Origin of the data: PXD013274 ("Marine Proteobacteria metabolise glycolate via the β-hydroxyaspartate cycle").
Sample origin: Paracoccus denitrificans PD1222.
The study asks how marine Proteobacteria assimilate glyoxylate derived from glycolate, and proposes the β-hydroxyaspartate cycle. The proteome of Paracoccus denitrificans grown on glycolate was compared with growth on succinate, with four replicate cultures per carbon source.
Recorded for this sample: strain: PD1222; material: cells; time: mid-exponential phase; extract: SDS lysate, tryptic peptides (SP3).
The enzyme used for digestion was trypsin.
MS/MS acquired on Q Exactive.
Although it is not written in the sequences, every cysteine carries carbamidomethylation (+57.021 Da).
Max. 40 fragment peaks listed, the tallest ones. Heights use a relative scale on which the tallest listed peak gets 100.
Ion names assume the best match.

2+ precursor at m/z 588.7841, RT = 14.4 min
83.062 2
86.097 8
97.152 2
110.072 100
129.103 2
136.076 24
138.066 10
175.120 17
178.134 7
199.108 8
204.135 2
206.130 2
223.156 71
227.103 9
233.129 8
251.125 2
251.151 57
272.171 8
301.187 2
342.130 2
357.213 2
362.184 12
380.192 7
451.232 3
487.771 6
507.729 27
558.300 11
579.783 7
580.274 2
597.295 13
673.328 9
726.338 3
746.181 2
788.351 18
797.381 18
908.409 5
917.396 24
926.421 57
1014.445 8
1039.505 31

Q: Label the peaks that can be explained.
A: y1 +R at 175.120, y5 at 597.295, y6 +E at 726.338, y7 +A at 797.381, y8 +E at 926.421, y9 +L at 1039.505, b2 +HL at 251.151, b3 +E at 380.192, b4 +A at 451.232, b5 +E at 580.274, y8-H2O at 908.409, b3-H2O at 362.184, a2 at 223.156, p-H2O 2+ at 579.783, imm. L/I at 86.097, imm. H at 110.072, imm. Y at 136.076

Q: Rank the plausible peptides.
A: HLEAEGTTYR
Probability correct: 0.99
Probable second peptide in the scan: YPEDDGQTPR (2+), giving y2 at 272.171, y5 at 558.300, y6 at 673.328, y7 at 788.351, y8 at 917.396, y9 at 1014.445